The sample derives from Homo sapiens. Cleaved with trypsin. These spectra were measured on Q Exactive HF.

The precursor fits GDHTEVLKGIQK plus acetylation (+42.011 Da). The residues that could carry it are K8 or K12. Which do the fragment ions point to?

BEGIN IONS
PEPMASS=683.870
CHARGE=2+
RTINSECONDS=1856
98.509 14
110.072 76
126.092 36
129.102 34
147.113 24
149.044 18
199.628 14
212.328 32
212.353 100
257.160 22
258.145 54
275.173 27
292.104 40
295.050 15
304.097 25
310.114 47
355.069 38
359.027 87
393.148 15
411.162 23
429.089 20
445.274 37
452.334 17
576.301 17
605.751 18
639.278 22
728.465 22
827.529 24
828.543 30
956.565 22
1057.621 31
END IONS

It sits on K8: GDHTEVLK[Acetyl]GIQK. There is a fit between y1 at 147.113, y2 at 275.173 and y4 at 445.274 and K8, and none between y1 at 147.113, y2 at 275.173 and y4 at 445.274 and K12.

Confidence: 99%
What each peak is:
| m/z | ion |
|---|---|
| 110.07 | H immonium |
| 258.15 | y2-NH3 |
| 310.11 | b3 |
| 292.10 | b3-H2O |
| 445.27 | y4 |
| 126.09 | K(ac)-NH3 immonium |
| 129.10 | y1-H2O |
| 1057.62 | y9 |
| 275.17 | y2 |
| 147.11 | y1 |
| 827.53 | y7 |
| 411.16 | b4 |
| 257.16 | y2-H2O |
| 639.28 | b6 |
| 728.47 | y6 |
| 956.57 | y8 |
| 393.15 | b4-H2O |